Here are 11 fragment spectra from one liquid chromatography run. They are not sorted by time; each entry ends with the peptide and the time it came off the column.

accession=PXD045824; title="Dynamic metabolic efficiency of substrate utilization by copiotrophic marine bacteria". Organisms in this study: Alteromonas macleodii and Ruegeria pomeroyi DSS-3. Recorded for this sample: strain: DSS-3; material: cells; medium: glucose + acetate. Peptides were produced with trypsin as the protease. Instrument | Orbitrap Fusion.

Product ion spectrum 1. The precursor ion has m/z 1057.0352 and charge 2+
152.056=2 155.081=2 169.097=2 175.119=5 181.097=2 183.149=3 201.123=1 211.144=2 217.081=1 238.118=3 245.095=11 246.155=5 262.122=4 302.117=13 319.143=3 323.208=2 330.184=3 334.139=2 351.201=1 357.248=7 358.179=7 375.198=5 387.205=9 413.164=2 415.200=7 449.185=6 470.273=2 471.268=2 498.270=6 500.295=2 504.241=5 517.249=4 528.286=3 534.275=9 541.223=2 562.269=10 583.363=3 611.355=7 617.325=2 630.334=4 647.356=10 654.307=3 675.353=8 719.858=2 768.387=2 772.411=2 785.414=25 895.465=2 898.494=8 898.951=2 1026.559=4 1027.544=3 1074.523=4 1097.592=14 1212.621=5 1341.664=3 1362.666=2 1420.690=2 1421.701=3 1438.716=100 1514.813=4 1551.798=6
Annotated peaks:
- y13, 1438.716
- y7, 785.414
- y10, 1097.592
- internal-GPM(+15.99), 302.117
- internal-PM(+15.99), 245.095
- a6, 647.356
- b5, 562.269
- a5, 534.275
- b6, 675.353
- y8, 898.494
- internal-PM(+15.99)I, 358.179
- internal-GPM(+15.99)I, 415.200
- b6-CH4SO, 611.355
- b5-CH4SO, 498.270
- y14, 1551.798
- internal-FGPM(+15.99), 449.185
- y11, 1212.621
- y4, 504.241
- y1, 175.119
- y2, 246.155
- y3, 375.198
- y9, 1026.559
- y13-NH3, 1421.701
- internal-PEDAQL, 654.307
- y12, 1341.664
- internal-IP-CO, 183.149
- internal-PEDAQ, 541.223
- internal-IP, 211.144
- internal-GP, 155.081
- b7, 772.411
- y5, 617.325
- y13^2, 719.858
- internal-PEDA, 413.164
- y7-NH3, 768.387
- internal-PA, 169.097
Peptide matches:
1) LFGPM(+15.99)IPEDAQLPAIEEAR (confident)
Eluted at 109.3 min

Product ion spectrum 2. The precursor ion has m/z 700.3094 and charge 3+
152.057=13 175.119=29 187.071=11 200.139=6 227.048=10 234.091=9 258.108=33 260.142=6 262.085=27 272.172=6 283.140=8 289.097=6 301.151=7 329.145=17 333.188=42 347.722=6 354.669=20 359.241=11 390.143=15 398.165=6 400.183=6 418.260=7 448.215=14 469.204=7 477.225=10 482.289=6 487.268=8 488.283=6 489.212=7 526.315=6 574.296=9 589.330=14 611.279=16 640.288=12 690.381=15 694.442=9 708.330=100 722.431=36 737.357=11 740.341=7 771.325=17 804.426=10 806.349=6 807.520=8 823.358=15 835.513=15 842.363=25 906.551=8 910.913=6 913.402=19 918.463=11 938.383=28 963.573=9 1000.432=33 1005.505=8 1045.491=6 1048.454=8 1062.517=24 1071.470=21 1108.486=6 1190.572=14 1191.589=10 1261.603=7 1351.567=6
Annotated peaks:
- y6, 708.330
- y3, 333.188
- y1, 175.119
- y8, 938.383
- b2, 262.085
- y6^2, 354.669
- y5, 611.279
- y7, 823.358
- b3, 390.143
- y4, 448.215
- a2, 234.091
- internal-QVMK, 487.268
- b9, 1048.454
- b4, 489.212
- y13^2, 740.341
- y10, 1108.486
- y12, 1351.567
- y16-NH3^2, 910.913
- internal-NGID, 400.183
Peptide matches:
1) TC(+57.02)QVMKENGIDDPYDTGR (confident)
Eluted at 64.0 min

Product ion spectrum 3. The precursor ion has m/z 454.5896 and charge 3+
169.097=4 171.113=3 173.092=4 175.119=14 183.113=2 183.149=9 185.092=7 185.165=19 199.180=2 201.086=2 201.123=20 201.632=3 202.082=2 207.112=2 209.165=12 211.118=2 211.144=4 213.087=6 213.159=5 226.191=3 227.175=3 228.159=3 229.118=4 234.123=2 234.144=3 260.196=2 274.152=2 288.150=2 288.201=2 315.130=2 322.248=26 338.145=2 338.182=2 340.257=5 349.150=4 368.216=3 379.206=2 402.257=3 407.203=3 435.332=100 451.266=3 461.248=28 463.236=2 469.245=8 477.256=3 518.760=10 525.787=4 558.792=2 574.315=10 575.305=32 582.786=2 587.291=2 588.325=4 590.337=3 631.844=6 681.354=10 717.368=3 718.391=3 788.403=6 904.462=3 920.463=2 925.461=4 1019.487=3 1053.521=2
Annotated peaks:
- y9^2, 575.305
- y7^2, 461.248
- a2, 185.165
- y1, 175.119
- y8^2, 518.760
- y10^2, 631.844
- b2, 213.159
- y8-NH3, 1019.487
- y5-NH3, 718.391
- y5^2, 368.216
- y3-NH3, 477.256
- y4-NH3, 590.337
- y7-NH3, 904.462
- y2, 338.182
- internal-GEQ, 315.130
Peptide matches:
1) VILDGEQIRYR (confident)
Likely interfering peptide: VAAENFQQHAEHYLR, charge 4, m/z 453.98; its peaks: b2 171.113, y2 288.201, y3 451.266, y4 588.325, y5 717.368, y6 788.403, y7 925.461, y8 1053.521
Eluted at 67.6 min

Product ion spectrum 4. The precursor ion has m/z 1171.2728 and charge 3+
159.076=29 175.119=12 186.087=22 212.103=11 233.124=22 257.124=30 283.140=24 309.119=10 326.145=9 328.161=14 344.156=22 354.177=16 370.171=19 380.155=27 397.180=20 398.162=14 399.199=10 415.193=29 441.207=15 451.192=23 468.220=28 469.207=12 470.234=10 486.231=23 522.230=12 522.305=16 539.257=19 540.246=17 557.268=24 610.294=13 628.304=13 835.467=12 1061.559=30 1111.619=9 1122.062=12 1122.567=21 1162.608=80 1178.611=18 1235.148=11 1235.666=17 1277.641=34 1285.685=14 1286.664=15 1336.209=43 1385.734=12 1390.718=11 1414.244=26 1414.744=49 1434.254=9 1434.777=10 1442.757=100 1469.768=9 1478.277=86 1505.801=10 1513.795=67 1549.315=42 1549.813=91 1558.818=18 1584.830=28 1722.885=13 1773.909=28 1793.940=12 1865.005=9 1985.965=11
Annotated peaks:
- y27^2, 1442.757
- y30^2 13C, 1549.813
- y28^2, 1478.277
- y10, 1162.608
- y29^2, 1513.795
- y26^2 13C, 1414.744
- y24^2, 1336.209
- y30^2, 1549.315
- y11, 1277.641
- y9, 1061.559
- internal-AGQ, 257.124
- b5, 415.193
- b2, 159.076
- y16, 1773.909
- b6-H2O, 468.220
- y31^2, 1584.830
- y26^2, 1414.244
- internal-NPA, 283.140
- b7, 557.268
- b6, 486.231
- internal-GQ, 186.087
- b4, 344.156
- y20^2 13C, 1122.567
- b5-H2O, 397.180
- b7-H2O, 539.257
- y14, 1558.818
- y21^2, 1178.611
- b7-NH3, 540.246
- y4, 522.305
- b5-NH3, 398.162
- internal-AGQA, 328.161
- y23^2, 1285.685
- b8-H2O, 610.294
- b8, 628.304
- y25^2, 1385.734
- b6-NH3, 469.207
- y20^2, 1122.062
- y1, 175.119
- y7, 835.467
- y12, 1390.718
- y18, 1985.965
- internal-NP, 212.103
- y22^2, 1235.148
- internal-TRPD, 470.234
- b4-H2O, 326.145
- y27-NH3^2, 1434.254
- y28-NH3^2, 1469.768
Peptide matches:
1) SAGQAAAAGGVTTIITRPDTNPAIDTPEALEFVTR (confident)
Eluted at 115.1 min

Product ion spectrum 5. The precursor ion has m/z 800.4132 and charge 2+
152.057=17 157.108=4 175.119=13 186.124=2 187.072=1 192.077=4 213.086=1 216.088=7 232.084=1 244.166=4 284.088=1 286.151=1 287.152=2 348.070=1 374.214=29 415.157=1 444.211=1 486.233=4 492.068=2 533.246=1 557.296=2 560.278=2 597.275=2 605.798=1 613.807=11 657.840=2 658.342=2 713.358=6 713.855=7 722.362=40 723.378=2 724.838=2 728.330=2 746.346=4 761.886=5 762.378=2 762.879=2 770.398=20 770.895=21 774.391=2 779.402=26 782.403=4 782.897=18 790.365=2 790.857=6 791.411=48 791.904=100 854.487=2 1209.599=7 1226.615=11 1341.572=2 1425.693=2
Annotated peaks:
- parent-NH3^2, 791.904
- parent-H2O^2, 791.411
- y13^2, 722.362
- y3, 374.214
- y1, 175.119
- b11^2, 613.807
- b11, 1226.615
- b11-NH3, 1209.599
- y13-NH3^2, 713.855
- b13^2, 713.358
- y1-H2O, 157.108
- y7, 746.346
- b4, 486.233
- b13, 1425.693
- y5, 560.278
- y7-H2O, 728.330
- y12^2 13C, 658.342
- b7, 854.487
- y12^2, 657.840
- b2, 286.151
- internal-GE, 187.072
Peptide matches:
1) REAEIVRGEADAQR (confident)
Eluted at 36.4 min

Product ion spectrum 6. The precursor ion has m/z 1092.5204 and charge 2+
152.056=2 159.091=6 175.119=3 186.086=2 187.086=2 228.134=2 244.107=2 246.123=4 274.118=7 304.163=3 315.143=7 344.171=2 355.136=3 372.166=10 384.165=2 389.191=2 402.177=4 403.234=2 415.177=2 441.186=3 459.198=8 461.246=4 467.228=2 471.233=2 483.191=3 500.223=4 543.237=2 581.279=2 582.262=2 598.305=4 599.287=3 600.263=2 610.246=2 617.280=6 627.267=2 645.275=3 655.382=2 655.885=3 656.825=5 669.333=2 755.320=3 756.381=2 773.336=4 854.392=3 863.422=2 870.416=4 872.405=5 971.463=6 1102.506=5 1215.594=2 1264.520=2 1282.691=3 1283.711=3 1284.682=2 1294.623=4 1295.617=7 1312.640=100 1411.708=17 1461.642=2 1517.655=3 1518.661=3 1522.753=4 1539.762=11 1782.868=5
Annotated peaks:
- y12, 1312.640
- y13, 1411.708
- y14, 1539.762
- internal-WQG, 372.166
- b4, 459.198
- y12-NH3, 1295.617
- b2, 274.118
- internal-WQ, 315.143
- y9, 971.463
- immonium W, 159.091
- a5, 617.280
- y16, 1782.868
- y10, 1102.506
- b7, 872.405
- y12^2, 656.825
- a2, 246.123
- y4, 461.246
- b3, 402.177
- y5, 598.305
- internal-QGWQ, 500.223
- y12-H2O, 1294.623
- y8, 870.416
- b6, 773.336
- y14-NH3, 1522.753
- b5, 645.275
- y1, 175.119
- b4-H2O, 441.186
- b7-H2O, 854.392
- y11-H2O^2, 599.287
- b6-H2O, 755.320
- b5-H2O, 627.267
- y11, 1215.594
- internal-QG, 186.086
- internal-GW, 244.107
- y5-NH3, 581.279
- internal-GWQV, 471.233
- y10-NH3^2, 543.237
- y15^2, 863.422
- internal-QV, 228.134
- b3-H2O, 384.165
Peptide matches:
1) SWQGWQVPLMTNSAHSQAR (confident)
Eluted at 99.9 min

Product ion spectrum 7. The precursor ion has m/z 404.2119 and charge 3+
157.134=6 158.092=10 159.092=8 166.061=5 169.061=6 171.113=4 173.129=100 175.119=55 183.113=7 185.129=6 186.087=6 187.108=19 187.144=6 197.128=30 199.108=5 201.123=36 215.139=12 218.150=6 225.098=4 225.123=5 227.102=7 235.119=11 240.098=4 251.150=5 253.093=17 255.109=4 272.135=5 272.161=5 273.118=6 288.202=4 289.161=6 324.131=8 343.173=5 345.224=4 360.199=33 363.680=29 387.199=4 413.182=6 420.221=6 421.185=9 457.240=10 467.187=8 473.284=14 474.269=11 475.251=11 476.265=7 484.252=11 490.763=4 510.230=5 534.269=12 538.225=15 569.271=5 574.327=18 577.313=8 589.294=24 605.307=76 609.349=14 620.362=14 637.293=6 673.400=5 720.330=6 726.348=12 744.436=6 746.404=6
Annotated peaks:
- y1, 175.119
- y3, 360.199
- a2, 187.108
- y5, 574.327
- b5, 538.225
- y4, 473.284
- y1-NH3, 158.092
- internal-DHA, 324.131
- b4, 467.187
- y2, 289.161
- y7, 744.436
- b6, 637.293
- b7-H2O, 720.330
- y6, 673.400
- y2-NH3, 272.135
- y3-NH3, 343.173
- a5, 510.230
Peptide matches:
1) DVDHAVTLANR (confident)
Likely interfering peptide: TVALMDR, charge 2, m/z 403.21; its peaks: b2 201.123, b3 272.161, y3 421.185, y4 534.269, y5 605.307
Eluted at 48.8 min

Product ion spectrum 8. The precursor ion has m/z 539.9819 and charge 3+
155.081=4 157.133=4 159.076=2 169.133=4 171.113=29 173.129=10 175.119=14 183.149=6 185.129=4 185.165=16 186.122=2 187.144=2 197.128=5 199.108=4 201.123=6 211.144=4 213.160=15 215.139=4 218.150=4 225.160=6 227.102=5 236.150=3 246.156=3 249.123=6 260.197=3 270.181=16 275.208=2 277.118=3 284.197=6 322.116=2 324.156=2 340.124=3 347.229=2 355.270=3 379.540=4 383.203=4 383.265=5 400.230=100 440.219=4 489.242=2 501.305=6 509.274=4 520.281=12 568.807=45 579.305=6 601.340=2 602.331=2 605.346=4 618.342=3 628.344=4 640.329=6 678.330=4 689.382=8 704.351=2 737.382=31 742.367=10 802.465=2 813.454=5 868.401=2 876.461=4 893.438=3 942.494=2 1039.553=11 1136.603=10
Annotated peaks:
- y4, 400.230
- y11^2, 568.807
- b2, 171.113
- internal-VI-CO, 185.165
- b3, 270.181
- internal-VI, 213.160
- y1, 175.119
- y10^2, 520.281
- y10, 1039.553
- y11, 1136.603
- internal-AVI, 284.197
- internal-PEGKLD, 640.329
- internal-VP, 197.128
- y8, 813.454
- b4, 383.265
- internal-PE, 227.102
- y4-NH3, 383.203
- internal-PPEGK, 509.274
- internal-PE-CO, 199.108
- internal-VP-CO, 169.133
- internal-PG, 155.081
- y6, 628.344
- y12^2, 618.342
- a4, 355.270
- y2, 246.156
- internal-PPE, 324.156
- internal-GK, 186.122
- b12-NH3^2, 601.340
- y9, 942.494
Peptide matches:
1) VAVIVPPEGKLDPGAR (confident)
Eluted at 72.8 min

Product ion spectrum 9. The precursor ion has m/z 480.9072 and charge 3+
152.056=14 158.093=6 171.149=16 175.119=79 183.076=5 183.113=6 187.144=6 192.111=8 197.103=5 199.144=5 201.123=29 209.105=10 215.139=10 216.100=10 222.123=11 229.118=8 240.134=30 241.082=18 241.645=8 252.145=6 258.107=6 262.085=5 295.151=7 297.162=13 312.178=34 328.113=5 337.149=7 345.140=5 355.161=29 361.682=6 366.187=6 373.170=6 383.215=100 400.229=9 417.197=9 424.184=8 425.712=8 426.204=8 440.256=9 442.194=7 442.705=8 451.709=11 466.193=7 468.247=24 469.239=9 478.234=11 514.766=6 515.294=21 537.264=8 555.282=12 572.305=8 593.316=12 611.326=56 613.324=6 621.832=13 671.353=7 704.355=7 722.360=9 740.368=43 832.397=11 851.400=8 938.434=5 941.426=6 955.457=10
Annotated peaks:
- y3, 383.215
- y1, 175.119
- y5, 611.326
- y6, 740.368
- y2, 312.178
- b2-H2O, 240.134
- internal-LS, 201.123
- b3-H2O, 355.161
- b4-H2O, 468.247
- y5-H2O^2, 297.162
- y5-H2O, 593.316
- b5-H2O, 555.282
- y8^2, 478.234
- internal-AH, 209.105
- internal-SQ, 216.100
- y8, 955.457
- y6-H2O, 722.360
- y7-NH3^2, 426.204
- y3^2, 192.111
- y7-NH3, 851.400
- internal-DL, 229.118
- y7-H2O^2, 425.712
- y4^2, 241.645
- y2-NH3, 295.151
- y1-NH3, 158.093
- y6-H2O^2, 361.682
- y3-NH3, 366.187
- b8-H2O, 941.426
- b3, 373.170
- internal-QE, 258.107
- internal-LS-H2O, 183.113
- y8-NH3, 938.434
- internal-SQE, 345.140
Peptide matches:
1) EKDLSQEEVAHR (confident)
Eluted at 35.0 min

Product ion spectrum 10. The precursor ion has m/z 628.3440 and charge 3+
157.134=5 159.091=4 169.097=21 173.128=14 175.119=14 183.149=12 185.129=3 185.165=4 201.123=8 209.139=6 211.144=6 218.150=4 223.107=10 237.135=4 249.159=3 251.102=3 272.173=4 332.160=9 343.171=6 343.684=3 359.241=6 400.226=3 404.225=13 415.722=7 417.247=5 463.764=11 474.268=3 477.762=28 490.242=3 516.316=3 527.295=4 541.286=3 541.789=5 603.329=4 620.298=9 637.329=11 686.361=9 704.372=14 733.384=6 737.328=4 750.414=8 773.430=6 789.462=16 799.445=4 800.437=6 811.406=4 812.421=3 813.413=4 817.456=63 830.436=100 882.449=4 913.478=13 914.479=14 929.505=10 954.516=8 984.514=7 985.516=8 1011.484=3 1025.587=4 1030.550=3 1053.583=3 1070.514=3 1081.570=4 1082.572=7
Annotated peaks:
- y7, 830.436
- b7, 817.456
- b8^2, 477.762
- a7, 789.462
- b6, 704.372
- y1, 175.119
- y3, 404.225
- internal-PL-CO, 183.149
- y8, 929.505
- y5, 620.298
- b6-H2O, 686.361
- b8, 954.516
- y7^2, 415.722
- y6, 733.384
- internal-PL, 211.144
- b3, 343.171
- internal-HV-CO, 209.139
- b7-NH3, 800.437
- y7-NH3, 813.413
- b7-H2O, 799.445
- internal-HV, 237.135
- b9^2, 527.295
- a9, 1025.587
- b5, 603.329
- b9, 1053.583
- b6-H2O^2, 343.684
- b4, 490.242
- b7-H2O^2, 400.226
- y7-H2O, 812.421
Peptide matches:
1) RADFITLHVPLTDQTR (confident)
Eluted at 91.5 min

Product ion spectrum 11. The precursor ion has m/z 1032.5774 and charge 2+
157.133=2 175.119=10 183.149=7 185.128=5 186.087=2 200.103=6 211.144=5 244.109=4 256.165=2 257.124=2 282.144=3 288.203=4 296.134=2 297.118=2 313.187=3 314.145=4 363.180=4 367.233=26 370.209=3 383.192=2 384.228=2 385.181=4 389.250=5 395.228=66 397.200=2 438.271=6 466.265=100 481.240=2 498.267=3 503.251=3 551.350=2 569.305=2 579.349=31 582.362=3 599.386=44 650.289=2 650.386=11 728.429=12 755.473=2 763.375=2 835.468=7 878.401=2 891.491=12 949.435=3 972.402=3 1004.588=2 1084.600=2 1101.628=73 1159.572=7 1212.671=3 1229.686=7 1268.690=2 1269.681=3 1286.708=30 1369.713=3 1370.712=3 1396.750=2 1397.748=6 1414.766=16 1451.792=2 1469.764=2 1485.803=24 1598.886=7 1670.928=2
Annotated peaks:
- b5, 466.265
- y9, 1101.628
- b4, 395.228
- y5, 599.386
- b6, 579.349
- y11, 1286.708
- a4, 367.233
- y13, 1485.803
- y12, 1414.766
- y6, 728.429
- y7, 891.491
- b7, 650.386
- y1, 175.119
- internal-PI-CO, 183.149
- y10, 1229.686
- y14, 1598.886
- b9, 835.468
- a5, 438.271
- y12-NH3, 1397.748
- internal-AQ, 200.103
- internal-PI, 211.144
- y3, 389.250
- internal-LA, 185.128
- internal-QGQ, 314.145
- y2, 288.203
- internal-AQGQ, 385.181
- y5-NH3, 582.362
- internal-LAQ, 313.187
- y11-NH3, 1269.681
- internal-LAQG, 370.209
- b3, 282.144
- internal-PIYE, 503.251
- internal-QG, 186.087
- internal-LA-CO, 157.133
- y12-H2O, 1396.750
- internal-AQG, 257.124
- y9-NH3, 1084.600
- y11-H2O, 1268.690
- a6, 551.350
- internal-ALA, 256.165
Peptide matches:
1) (-17.03)-QGLLALAQGQPIYEPLTLR (confident)
Likely interfering peptide: WGIPVDAVKWENGC(+57.02)AVPSGPNAGEFDPLPLADITADMGR, charge 4, m/z 1031.50; its peaks: b2 244.109, y3 363.180, y6 650.289, y7 763.375, y8 878.401, y9 949.435, y11 1159.572, y13 1369.713
Eluted at 138.9 min